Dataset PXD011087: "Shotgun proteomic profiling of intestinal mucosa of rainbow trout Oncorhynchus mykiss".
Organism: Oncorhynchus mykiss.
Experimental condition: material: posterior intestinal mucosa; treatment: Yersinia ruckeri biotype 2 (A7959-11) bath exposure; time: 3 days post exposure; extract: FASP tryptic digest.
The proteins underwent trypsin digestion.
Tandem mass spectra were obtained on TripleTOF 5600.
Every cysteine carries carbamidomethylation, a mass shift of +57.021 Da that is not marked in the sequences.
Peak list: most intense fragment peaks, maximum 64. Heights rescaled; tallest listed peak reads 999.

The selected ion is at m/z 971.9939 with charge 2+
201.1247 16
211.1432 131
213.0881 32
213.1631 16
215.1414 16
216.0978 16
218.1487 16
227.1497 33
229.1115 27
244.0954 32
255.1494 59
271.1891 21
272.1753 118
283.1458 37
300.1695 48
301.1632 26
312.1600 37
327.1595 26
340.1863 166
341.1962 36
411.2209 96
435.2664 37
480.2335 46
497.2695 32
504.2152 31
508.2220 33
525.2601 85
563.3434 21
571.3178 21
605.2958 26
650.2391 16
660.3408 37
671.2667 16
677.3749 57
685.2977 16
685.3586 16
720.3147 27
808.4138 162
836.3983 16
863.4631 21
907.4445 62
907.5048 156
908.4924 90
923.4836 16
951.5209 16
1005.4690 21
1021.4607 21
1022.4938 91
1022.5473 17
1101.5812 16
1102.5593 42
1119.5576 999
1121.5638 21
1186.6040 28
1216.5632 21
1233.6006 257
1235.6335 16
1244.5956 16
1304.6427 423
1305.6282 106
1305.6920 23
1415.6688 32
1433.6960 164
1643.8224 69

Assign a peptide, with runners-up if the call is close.
WLPLEANPDVMNQFLR (almost certain, 99%)

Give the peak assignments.
- internal-LP, 211.1432
- internal-PD, 213.0881
- a(2), 272.1753
- b(2), 300.1695
- internal-PLE, 340.1863
- internal-PLEA, 411.2209
- y(3), 435.2664
- y(5)-NH3, 660.3408
- y(5), 677.3749
- internal-PDVMNQ, 685.2977
- y(6), 808.4138
- y(8)-NH3, 1005.4690
- y(8), 1022.4938
- y(9), 1119.5576
- y(10)-NH3, 1216.5632
- y(10), 1233.6006
- y(11), 1304.6427
- y(12)-H2O, 1415.6688
- y(12), 1433.6960
- y(14), 1643.8224

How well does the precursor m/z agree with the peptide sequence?
By calculation the m/z is 971.9958, which means an error of -2.0 ppm.

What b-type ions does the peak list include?
b2.